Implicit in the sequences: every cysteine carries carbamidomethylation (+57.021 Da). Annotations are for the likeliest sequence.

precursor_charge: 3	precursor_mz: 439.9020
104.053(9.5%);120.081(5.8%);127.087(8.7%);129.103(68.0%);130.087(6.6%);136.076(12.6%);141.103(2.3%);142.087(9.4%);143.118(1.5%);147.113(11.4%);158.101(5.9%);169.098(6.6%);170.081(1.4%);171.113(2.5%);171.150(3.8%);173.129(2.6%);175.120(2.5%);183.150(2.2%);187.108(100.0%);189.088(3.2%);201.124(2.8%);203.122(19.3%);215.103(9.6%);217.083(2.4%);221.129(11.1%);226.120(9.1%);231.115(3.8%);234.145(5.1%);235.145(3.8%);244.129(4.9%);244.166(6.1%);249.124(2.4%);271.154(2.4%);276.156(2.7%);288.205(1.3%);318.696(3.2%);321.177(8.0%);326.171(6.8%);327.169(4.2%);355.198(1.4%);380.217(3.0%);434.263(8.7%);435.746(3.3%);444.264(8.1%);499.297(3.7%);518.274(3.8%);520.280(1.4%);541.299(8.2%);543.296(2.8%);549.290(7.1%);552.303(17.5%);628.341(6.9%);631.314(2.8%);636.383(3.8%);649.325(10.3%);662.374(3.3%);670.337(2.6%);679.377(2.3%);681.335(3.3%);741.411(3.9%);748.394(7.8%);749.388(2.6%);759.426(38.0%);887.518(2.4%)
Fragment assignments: y1-H2O+ = 129.103, y1-NH3+ = 130.087, y1+ = 147.113, int VT-CO = 173.129, a2+ = 187.108, int TD-CO = 189.088, int VT = 201.124, b2+ = 215.103, int TD = 217.083, y2+ = 234.145, int DK = 244.129, y3+ = 321.177, int PLD = 326.171, y7++ = 380.217, y4+ = 434.263, y8-NH3++ = 435.746, y8++ = 444.264, y10-H2O++ = 543.296, y5+ = 549.290, y10++ = 552.303, y6+ = 662.374, y7-H2O+ = 741.411, y7+ = 759.426, y8+ = 887.518
Suggested sequence: DVTDKPLDLSSK (near certain)
Modifications: none
Theoretical neutral mass: 1316.6824 Da
Source protein: BCL-6 corepressor (BCOR, Q6W2J9)
Position in protein: 435-446
Measured neutral mass: 1316.684 Da
Residues the ladder does not order: D1-V2, T3-D4

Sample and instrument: The sample originates from Homo sapiens. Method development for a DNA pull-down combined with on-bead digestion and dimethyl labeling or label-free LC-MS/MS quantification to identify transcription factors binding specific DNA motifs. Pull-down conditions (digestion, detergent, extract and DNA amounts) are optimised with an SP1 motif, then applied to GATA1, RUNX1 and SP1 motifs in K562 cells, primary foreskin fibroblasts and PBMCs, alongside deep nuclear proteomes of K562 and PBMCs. Sample details: method: label-free. The digest was prepared with trypsin. The method of fragmentation was HCD.